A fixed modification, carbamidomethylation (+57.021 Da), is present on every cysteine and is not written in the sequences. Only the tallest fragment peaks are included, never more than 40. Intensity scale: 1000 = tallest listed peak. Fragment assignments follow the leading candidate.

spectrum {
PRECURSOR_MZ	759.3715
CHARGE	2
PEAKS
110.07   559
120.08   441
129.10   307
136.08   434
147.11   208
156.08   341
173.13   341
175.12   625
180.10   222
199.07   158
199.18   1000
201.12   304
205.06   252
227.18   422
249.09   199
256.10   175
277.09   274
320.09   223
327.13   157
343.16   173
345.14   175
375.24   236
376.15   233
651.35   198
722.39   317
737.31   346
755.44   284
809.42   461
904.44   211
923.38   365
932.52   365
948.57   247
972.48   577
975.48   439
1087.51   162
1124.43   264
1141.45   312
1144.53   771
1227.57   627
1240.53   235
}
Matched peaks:
120.08  imm. F
136.08  imm. Y
173.13  internal SI-CO
175.12  y(1)
199.18  a(2)
201.12  internal SI
205.06  internal M[+15.9949]G
227.18  b(2)
320.09  internal M[+15.9949]GD
375.24  y(3)
651.35  y(5)
722.39  y(6)
809.42  y(7)
972.48  y(8)
1087.51  y(9)
1144.53  y(10)
1227.57  y(11)-CH4SO
Best hit: IIM[+15.9949]GDYSAFESIR
Confidence: confident
Runners-up: nothing close
Monoisotopic mass: 1516.7232 Da | Mass error: +3.5 ppm | Stretches of unproven order: F9-E10, S11-I12

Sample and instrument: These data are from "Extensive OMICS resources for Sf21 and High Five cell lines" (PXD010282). Organisms in this study: Spodoptera frugiperda and Trichoplusia ni. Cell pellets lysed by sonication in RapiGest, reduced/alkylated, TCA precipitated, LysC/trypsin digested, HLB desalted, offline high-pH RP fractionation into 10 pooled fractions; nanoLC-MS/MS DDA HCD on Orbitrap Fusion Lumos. Conditions of this sample: strain: Sf21; material: cells; extract: tryptic peptides, high pH reversed-phase prefractionated; method: MaxQuant Andromeda peak list, HCD FTMS. Peptides were generated by digestion with trypsin. Peaks come from MaxQuant's processed lists, in which most multiply charged fragments are given as 1+.